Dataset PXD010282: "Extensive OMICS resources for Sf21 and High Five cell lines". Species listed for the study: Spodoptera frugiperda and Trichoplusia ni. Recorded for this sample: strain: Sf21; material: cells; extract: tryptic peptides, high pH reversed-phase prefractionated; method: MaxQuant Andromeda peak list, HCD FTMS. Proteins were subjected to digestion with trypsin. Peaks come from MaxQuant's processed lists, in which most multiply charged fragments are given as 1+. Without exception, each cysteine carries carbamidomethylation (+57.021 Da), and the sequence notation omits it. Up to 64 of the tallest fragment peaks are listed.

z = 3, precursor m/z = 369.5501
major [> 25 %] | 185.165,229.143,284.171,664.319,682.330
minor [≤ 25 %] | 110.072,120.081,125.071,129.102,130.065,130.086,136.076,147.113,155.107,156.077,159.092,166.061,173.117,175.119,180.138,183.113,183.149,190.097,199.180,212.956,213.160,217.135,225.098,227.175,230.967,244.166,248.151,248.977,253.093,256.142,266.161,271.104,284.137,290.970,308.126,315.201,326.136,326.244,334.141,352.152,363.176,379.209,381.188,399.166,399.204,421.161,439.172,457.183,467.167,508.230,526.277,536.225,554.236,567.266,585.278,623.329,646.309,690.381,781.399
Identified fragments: 147.113 is y1 +K, 284.171 is y2 +H, 585.278 is y4 +WD, 682.330 is y5 +P, 781.399 is y6 +V, 213.160 is b2 +VI, 326.244 is b3 +L, 129.102 is y1-H2O, 130.086 is y1-NH3, 266.161 is y2-H2O, 381.188 is y3-H2O, 567.266 is y4-H2O, 284.137 is y4-H2O²⁺, 664.319 is y5-H2O, 185.165 is a2, 199.180 is IL-CO internal, 225.098 is DH-CO internal, 227.175 is IL internal, 253.093 is DH internal, 399.166 is PWD internal, 439.172 is WDH internal, 536.225 is PWDH internal, 110.072 is imm H, 159.092 is imm W
Putative peptide: VILVPWDHK, 99%
Modified residues: none
Elemental formula: C54H83N13O12
Theoretical neutral mass: 1105.6284 Da
Precursor neutral mass: 1105.628 Da
Order not shown by the fragments: V1-I2, W6-D7